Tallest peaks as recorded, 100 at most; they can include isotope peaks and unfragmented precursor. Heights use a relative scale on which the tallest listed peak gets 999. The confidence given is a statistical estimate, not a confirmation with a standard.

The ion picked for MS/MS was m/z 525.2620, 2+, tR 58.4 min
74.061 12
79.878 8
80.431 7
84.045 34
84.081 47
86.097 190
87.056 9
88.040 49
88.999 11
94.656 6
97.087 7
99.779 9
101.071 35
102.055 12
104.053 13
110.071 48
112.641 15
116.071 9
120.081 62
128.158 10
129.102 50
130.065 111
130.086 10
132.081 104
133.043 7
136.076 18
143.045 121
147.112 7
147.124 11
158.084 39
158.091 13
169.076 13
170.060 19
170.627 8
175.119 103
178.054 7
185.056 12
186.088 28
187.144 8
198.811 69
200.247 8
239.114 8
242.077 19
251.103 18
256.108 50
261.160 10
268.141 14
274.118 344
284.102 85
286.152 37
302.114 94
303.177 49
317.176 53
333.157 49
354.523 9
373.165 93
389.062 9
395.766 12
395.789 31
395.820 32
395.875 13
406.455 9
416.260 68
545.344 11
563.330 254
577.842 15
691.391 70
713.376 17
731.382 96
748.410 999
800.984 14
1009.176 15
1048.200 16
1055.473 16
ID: DWGQFLQR, 99%
PTMs: none
Monoisotopic mass: 1048.5090 Da
Mass error: +0.4 ppm
Matched intensity: 67%
Backbone bonds with an ion: 6 of 7
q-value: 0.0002
Observed mass: 1048.509 Da
Order not fixed by the main ion series: D1-W2
Identified fragments: immonium Q-NH3 = 84.045, immonium L/I = 86.097, a1 = 88.040, immonium Q = 101.071, immonium F = 120.081, y1-NH3 = 158.091, y1 = 175.119, internal GQ = 186.088, internal FL = 261.160, a2 = 274.118, b2-H2O = 284.102, y2-NH3 = 286.152, b2 = 302.114, y2 = 303.177, internal GQF = 333.157, y3 = 416.260, y4 = 563.330, y5 = 691.391, y6-NH3 = 731.382, y6 = 748.410

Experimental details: Species of origin: Schistosoma mansoni. Experimental condition: material: esophageal fragment; time: adult, 45 days after mouse infection. Protein cleavage by trypsin.